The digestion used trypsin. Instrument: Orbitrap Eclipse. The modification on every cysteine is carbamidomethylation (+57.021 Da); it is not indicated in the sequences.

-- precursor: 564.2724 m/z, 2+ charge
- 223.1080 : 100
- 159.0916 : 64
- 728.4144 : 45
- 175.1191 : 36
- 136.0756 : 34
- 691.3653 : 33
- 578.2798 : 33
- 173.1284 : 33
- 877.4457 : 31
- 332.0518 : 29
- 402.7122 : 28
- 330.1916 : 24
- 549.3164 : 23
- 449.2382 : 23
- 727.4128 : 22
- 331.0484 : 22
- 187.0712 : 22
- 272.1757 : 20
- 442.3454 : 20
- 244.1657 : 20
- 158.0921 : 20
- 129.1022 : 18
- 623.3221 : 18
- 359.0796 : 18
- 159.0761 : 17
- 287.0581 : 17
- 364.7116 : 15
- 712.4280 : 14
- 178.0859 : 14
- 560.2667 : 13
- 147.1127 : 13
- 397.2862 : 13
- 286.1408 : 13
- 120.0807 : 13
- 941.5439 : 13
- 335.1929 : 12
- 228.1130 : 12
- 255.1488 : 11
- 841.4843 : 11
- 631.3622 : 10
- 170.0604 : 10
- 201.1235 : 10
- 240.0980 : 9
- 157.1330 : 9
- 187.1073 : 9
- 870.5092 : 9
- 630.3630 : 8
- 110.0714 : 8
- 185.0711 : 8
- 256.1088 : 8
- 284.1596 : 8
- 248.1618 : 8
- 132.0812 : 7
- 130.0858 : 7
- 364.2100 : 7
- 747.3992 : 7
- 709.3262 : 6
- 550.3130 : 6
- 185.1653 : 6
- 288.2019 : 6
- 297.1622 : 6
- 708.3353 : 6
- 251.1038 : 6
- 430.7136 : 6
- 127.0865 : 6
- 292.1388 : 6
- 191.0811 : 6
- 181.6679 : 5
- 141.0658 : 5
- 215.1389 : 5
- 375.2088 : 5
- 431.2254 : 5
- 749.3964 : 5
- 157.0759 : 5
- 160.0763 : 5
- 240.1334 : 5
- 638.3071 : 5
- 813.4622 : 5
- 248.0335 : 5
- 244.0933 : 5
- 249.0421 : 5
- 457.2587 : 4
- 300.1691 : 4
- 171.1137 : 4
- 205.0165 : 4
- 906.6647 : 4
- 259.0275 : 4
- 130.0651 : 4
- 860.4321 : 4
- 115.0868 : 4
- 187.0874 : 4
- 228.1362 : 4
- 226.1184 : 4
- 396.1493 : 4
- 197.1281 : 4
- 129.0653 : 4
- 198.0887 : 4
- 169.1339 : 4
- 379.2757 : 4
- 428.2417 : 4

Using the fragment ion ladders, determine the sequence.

The precursor is at m/z 564.2724, its charge is 2+, and its neutral mass is 1126.530 Da.

y series, C-terminal residue first, counted from water plus a proton (19.018):
y1 147.1127: +128.0949 = K
y2 248.1618: +101.0491 = T
y3 335.1929: +87.0311 = S
y4 449.2382: +114.0453 = N
y5 578.2798: +129.0416 = E
y6 691.3653: +113.0855 = L/I
y7 877.4457: +186.0804 = W
From the final y ion to the full peptide (MH+): 250.09 = possibly S + Y (order not shown)

From these steps alone: <250.09>WLENSTK. Read L as L or I.

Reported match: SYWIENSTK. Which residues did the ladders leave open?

The gap of 250.09 is SY, calculated 250.095.
The peptide's calculated mass is 1126.529 Da.

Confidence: very high
Peaks accounted for:
* 129.10 = y1-H2O
* 130.09 = y1-NH3
* 136.08 = imm(Y)
* 147.11 = y1
* 159.09 = imm(W)
* 223.11 = a2
* 248.16 = y2
* 251.10 = b2
* 335.19 = y3
* 430.71 = y7-NH3++
* 431.23 = y4-H2O
* 449.24 = y4
* 560.27 = y5-H2O
* 578.28 = y5
* 691.37 = y6
* 877.45 = y7